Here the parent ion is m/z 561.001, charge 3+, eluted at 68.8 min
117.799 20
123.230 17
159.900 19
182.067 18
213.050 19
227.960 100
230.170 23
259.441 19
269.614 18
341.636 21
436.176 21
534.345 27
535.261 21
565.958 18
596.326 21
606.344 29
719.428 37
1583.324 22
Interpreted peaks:
| m/z | ion |
|---|---|
| 230.170 | whole tag |
| 534.345 | y3 |
| 606.344 | b3 |
| 719.428 | b4 |
Potential peptides:
#1 [TMT6plex]-QTFIVETVASK[TMT6plex]	90%
Modifications: a TMT 6/10/11-plex tag on the N-terminus and a TMT 6/10/11-plex tag on K11 | Elemental formula: C71[13C]8H131N15[15N]2O22 | Monoisotopic mass: 1679.9864 Da | Matched intensity: 25% | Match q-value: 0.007 | Order not fixed by the main ion series: Q1-F3, V5-V8, A9-K11

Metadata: Organism: Drosophila melanogaster. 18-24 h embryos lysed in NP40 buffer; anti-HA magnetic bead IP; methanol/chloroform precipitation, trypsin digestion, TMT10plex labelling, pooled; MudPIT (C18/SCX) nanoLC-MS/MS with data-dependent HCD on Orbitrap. Sample conditions: material: embryos; time: 18-24 h after egg laying; extract: anti-HA immunoprecipitation; mixed conditions: BRWD3-HA IP and Oregon-R control IP, 3 replicates each. The digest was prepared with trypsin. Spectra were acquired by HCD fragmentation; the instrument was Orbitrap Fusion.